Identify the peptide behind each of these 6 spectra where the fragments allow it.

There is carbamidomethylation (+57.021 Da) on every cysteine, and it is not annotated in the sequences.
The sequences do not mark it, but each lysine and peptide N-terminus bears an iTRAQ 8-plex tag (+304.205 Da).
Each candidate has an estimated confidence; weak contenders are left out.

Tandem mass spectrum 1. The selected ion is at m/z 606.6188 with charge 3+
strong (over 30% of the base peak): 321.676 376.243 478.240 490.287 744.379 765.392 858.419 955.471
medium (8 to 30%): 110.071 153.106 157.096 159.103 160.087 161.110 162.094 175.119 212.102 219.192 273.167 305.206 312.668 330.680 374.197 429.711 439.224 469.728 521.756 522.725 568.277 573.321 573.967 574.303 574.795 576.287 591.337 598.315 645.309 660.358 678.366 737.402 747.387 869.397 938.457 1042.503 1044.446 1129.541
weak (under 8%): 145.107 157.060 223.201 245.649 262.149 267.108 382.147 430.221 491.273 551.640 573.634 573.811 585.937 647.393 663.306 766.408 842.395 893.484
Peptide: ANTSSPNVS(+79.97)HRYT (prob. 99%)
Theoretical neutral mass: 1816.8412 Da
Mass error: -3.6 ppm
Fragment assignments: 439.224 is y3 +RYT; 576.287 is y4 +H; 376.243 is b1 +A; 490.287 is b2 +N; 591.337 is b3 +T; 678.366 is b4 +S; 765.392 is b5 +S; 645.309 is y5-H3PO4; 744.379 is y6-H3PO4; 858.419 is y7-H3PO4; 429.711 is y7-H3PO4++; 955.471 is y8-H3PO4; 478.240 is y8-H3PO4++; 1042.503 is y9-H3PO4; 521.756 is y9-H3PO4++; 1129.541 is y10-H3PO4; 573.321 is b3-H2O; 574.303 is b3-NH3; 660.358 is b4-H2O; 747.387 is b5-H2O; 737.402 is a5; 573.967 is parent-H3PO4+++; 212.102 is int PN; 110.071 is imm(H); 305.206 is whole tag; 766.408 is b5 iso1

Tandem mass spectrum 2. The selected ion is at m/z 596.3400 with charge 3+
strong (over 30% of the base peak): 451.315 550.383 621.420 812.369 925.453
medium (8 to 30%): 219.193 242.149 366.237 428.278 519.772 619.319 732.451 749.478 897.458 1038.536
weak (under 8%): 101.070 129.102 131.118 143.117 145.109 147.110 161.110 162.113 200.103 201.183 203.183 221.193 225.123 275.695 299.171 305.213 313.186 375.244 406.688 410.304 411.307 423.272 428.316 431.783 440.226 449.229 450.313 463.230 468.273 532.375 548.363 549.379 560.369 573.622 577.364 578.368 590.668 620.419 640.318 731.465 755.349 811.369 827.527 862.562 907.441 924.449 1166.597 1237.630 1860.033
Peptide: YGDDGILQAVK (prob. 99%)
Theoretical neutral mass: 1786.0086 Da
Mass error: -5.8 ppm
Fragment assignments: 451.315 is y1 +K; 550.383 is y2 +V; 275.695 is y2++; 621.420 is y3 +A; 749.478 is y4 +Q; 375.244 is y4++; 862.562 is y5 +L; 431.783 is y5++; 468.273 is b1 +Y; 640.318 is b3 +GD; 755.349 is b4 +D; 812.369 is b5 +G; 925.453 is b6 +I; 1038.536 is b7 +L; 1166.597 is b8 +Q; 1237.630 is b9 +A; 532.375 is y2-H2O; 731.465 is y4-H2O; 732.451 is y4-NH3; 423.272 is y5-NH3++; 907.441 is b6-H2O; 897.458 is a6; 590.668 is parent-NH3+++; 200.103 is int QA; 242.149 is int LQ; 299.171 is int QAV; 313.186 is int LQA; 101.070 is imm(Q); 305.213 is whole tag

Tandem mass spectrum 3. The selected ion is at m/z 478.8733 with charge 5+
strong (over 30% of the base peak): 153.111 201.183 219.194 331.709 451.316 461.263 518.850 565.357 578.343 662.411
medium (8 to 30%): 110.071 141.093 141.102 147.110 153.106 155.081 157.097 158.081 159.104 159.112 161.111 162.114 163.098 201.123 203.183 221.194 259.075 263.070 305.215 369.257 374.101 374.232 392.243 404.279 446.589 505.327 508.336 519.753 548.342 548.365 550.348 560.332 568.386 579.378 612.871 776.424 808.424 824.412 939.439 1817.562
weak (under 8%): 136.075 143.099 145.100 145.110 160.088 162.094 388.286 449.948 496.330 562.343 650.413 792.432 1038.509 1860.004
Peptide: SSVVDKEM(+15.99)DIPGGK (prob. 99%)
Theoretical neutral mass: 2389.3291 Da
Mass error: +0.4 ppm
Fragment assignments: 451.316 is y1 +K; 508.336 is y2 +G; 565.357 is y3 +G; 662.411 is y4 +P; 331.709 is y4++; 392.243 is b1 +S; 578.343 is b3 +SV; 792.432 is b5 +VD; 612.871 is b6++ +K; 808.424 is b9++ +EM(+15.99)D; 461.263 is b2-H2O; 560.332 is b3-H2O; 550.348 is a3; 155.081 is int PG; 263.070 is int M(+15.99)D; 562.343 is int KE; 824.412 is int DKEM(+15.99); 305.215 is whole tag

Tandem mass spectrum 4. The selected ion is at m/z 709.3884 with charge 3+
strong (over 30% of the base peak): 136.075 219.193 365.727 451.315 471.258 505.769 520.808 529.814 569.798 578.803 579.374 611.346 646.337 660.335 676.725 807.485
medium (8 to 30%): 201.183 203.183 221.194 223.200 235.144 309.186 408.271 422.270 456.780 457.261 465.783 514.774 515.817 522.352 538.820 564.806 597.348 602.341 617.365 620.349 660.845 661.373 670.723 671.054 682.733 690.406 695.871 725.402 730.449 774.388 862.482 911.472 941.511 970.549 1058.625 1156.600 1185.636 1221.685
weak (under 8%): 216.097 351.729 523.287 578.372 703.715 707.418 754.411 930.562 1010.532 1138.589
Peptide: RSS(+79.97)LLSQYVEGAK (prob. 80%) / RS(+79.97)SLLSQYVEGAK (prob. 20%)
The peaks do not settle the modification site.
Fragment assignments (top candidate): 451.315 is y1 +K; 522.352 is y2 +A; 579.374 is y3 +G; 807.485 is y5 +VE; 970.549 is y6 +Y; 1185.636 is y8 +SQ; 941.511 is b5; 471.258 is b5++; 514.774 is b6++ +S; 1156.600 is b7 +Q; 578.803 is b7++; 660.335 is b8++ +Y; 774.388 is b10++ +VE; 690.406 is y4-H2O; 617.365 is b3-H3PO4; 309.186 is b3-H3PO4++; 730.449 is b4-H3PO4; 365.727 is b4-H3PO4++; 422.270 is b5-H3PO4++; 930.562 is b6-H3PO4; 1010.532 is b6-H2O; 465.783 is b6-H3PO4++; 505.769 is b6-H2O++; 1058.625 is b7-H3PO4; 1138.589 is b7-H2O; 529.814 is b7-H3PO4++; 569.798 is b7-H2O++; 1221.685 is b8-H3PO4; 611.346 is b8-H3PO4++; 725.402 is b10-H3PO4++; 676.725 is parent-H3PO4+++; 703.715 is parent-NH3+++; 216.097 is int SQ; 136.075 is imm(Y); 660.845 is b8++ iso1

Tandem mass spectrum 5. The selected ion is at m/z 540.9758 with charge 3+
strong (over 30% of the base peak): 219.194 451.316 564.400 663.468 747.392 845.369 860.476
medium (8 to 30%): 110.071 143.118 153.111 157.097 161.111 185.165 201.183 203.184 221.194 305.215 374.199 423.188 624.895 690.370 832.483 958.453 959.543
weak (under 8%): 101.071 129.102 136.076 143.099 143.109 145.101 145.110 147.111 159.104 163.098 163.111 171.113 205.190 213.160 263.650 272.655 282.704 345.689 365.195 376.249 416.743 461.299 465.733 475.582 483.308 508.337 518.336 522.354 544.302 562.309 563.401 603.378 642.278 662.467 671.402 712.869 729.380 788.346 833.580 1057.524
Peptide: S(+79.97)STQGIVLK (prob. 50%) / SS(+79.97)TQGIVLK (prob. 40%) / SST(+79.97)QGIVLK (prob. 5%)
The peaks do not settle the modification site.
Fragment assignments (top candidate): 451.316 is y1 +K; 564.400 is y2 +L; 282.704 is y2++; 663.468 is y3 +V; 833.580 is y5 +GI; 788.346 is b4; 845.369 is b5 +G; 958.453 is b6 +I; 1057.524 is b7 +V; 562.309 is b3-H3PO4; 642.278 is b3-H2O; 690.370 is b4-H3PO4; 747.392 is b5-H3PO4; 860.476 is b6-H3PO4; 959.543 is b7-H3PO4; 143.118 is int GI-CO; 171.113 is int GI; 185.165 is int IV-CO; 213.160 is int IV; 101.071 is imm(Q); 305.215 is whole tag

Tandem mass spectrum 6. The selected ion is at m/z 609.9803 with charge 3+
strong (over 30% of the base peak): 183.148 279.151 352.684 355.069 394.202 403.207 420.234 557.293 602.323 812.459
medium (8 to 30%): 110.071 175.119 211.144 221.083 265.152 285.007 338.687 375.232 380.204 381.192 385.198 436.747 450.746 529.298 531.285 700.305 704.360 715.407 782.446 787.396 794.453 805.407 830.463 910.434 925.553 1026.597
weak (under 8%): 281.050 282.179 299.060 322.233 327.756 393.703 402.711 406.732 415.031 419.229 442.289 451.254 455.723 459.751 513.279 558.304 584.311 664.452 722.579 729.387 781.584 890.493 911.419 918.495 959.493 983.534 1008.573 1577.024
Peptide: DHFTLPIASS(+79.97)TVR (prob. 70%) / DHFTLPIAS(+79.97)STVR (prob. 25%)
The peaks do not settle the modification site.
Fragment assignments (top candidate): 175.119 is y1 +R; 375.232 is y3 +TV; 700.305 is y6 +ASS(+79.97); 910.434 is y8 +PI; 455.723 is y8++; 420.234 is b1 +D; 557.293 is b2 +H; 279.151 is b2++; 704.360 is b3 +F; 352.684 is b3++; 805.407 is b4 +T; 403.207 is b4++; 918.495 is b5 +L; 459.751 is b5++; 531.285 is y5-H3PO4; 602.323 is y6-H3PO4; 715.407 is y7-H3PO4; 812.459 is y8-H3PO4; 406.732 is y8-H3PO4++; 1026.597 is y10-H3PO4; 787.396 is b4-H2O; 394.202 is b4-H2O++; 450.746 is b5-H2O++; 529.298 is a2; 890.493 is a5; 183.148 is int LP-CO; 211.144 is int LP; 282.179 is int PIA; 110.071 is imm(H); 451.254 is b5-H2O++ iso1; 558.304 is b2 iso1

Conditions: The sample originates from Phaeodactylum tricornutum. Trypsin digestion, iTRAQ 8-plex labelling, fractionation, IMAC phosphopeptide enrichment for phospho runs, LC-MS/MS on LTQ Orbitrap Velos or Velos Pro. Spectrometer: LTQ Orbitrap Velos.